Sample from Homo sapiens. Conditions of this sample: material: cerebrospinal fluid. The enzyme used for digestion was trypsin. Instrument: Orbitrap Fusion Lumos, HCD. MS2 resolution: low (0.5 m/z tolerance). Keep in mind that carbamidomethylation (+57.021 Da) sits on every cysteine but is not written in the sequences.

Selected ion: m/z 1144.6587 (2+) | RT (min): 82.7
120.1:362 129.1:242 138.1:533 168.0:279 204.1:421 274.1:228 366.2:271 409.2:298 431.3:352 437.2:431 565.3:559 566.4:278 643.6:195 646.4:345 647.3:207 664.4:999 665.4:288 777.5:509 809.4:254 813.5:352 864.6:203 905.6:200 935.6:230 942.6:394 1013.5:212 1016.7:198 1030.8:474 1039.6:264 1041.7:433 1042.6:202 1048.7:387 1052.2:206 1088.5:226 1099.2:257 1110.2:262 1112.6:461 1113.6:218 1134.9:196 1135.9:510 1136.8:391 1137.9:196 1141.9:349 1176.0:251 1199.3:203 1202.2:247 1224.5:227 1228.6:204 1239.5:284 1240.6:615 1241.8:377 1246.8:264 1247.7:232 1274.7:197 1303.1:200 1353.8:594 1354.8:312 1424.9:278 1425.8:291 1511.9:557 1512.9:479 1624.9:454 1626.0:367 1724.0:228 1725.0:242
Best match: LDAHKVLSALQAVQ(deam)GLLVAQGR (prob. 0.99)
Modifications: deamidation on Q14
Molecular formula: C101H174N30O30
Monoisotopic mass: 2287.3012 Da
Peak identities:
a4 409.2
y4 431.3
b4 437.2
b5 565.3
b5 isotope 566.4
y6 643.6
b6-H2O 646.4
b6 664.4
b6 isotope 665.4
b7 777.5
y8 813.5
b8 864.6
b9 935.6
y9 942.6
y20 2+ 1030.8
y10 1041.7
y10 isotope 1042.6
b10 1048.7
y21 2+ 1088.5
y11 1112.6
y11 isotope 1113.6
precursor-H2O 2+ 1135.9
y12 1240.6
y12 isotope 1241.8
b12 1247.7
y13 1353.8
y13 isotope 1354.8
y14 1424.9
y14 isotope 1425.8
y15 1511.9
y15 isotope 1512.9
y16 1624.9
y16 isotope 1626.0
y17 1724.0
y17 isotope 1725.0